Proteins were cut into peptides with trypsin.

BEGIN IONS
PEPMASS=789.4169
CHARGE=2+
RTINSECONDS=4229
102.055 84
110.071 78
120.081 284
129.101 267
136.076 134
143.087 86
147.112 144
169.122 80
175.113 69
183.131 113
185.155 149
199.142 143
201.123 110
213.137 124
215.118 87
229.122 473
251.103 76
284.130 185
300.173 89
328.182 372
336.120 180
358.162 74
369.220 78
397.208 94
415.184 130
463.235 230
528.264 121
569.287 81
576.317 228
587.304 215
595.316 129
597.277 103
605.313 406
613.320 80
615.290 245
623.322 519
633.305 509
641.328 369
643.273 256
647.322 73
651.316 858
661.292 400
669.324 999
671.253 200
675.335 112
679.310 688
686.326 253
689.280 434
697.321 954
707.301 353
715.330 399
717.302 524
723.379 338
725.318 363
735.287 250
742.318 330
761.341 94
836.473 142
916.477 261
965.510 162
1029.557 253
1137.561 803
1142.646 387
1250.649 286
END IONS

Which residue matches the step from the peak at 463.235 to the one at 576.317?
Peak-to-peak difference 113.082; matches leucine or isoleucine (L/I), residue mass 113.084.

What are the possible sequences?
LDVLGDEIFINAMK, 99%

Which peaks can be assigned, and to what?
102.055 [imm. E], 120.081 [imm. F], 129.101 [y1-H2O], 147.112 [y1], 201.123 [a2], 229.122 [b2], 328.182 [b3], 358.162 [internal-DEI], 415.184 [internal-LGDE], 463.235 [y4], 569.287 [y10^2+], 576.317 [y5], 595.316 [b6-H2O], 613.320 [b6], 723.379 [y6], 836.473 [y7], 965.510 [y8], 1137.561 [y10], 1250.649 [y11]

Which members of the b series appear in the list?
b2, b3 and b6.

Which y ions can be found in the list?
y1, y4, y5, y6, y7, y8, y10 and y11.

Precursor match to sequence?
The calculated m/z is 789.4158, so the error is +1.4 ppm.